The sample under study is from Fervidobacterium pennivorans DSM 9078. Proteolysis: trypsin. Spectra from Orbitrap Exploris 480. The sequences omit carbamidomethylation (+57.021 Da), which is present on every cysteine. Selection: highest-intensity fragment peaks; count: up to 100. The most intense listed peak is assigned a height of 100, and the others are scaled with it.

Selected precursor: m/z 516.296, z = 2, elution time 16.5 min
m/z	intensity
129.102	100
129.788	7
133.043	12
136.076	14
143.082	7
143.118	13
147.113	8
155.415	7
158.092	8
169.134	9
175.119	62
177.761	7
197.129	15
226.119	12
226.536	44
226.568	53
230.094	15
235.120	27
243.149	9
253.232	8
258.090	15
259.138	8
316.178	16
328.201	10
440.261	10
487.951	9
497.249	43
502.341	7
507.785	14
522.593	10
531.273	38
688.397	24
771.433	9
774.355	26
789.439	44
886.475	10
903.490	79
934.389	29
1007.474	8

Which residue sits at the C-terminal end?
Arginine, R.

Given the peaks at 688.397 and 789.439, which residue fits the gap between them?
Here the gap is 101.042, a match for threonine (T) with its residue mass of 101.048.

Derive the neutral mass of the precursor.
That works out to 1030.577 Da: (m/z − 1.00728) × 2.

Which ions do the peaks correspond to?
175.119 is y1, 502.341 is y4, 688.397 is y6, 789.439 is y7, 903.490 is y8, 243.149 is b2, 158.092 is y1-NH3, 259.138 is y2-NH3, 771.433 is y7-H2O, 886.475 is y8-NH3, 226.119 is b2-NH3, 507.785 is parent-NH3^2

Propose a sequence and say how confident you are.
* KNTGEIITR (0.99)

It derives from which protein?
ABC-type multidrug transport system, ATPase and permease component (Ferpe_1073, H9UCD6), residues 109 to 117.

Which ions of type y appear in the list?
y1, y4, y6, y7 and y8.

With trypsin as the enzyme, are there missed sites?
Missed cleavage count: 1; located after K1.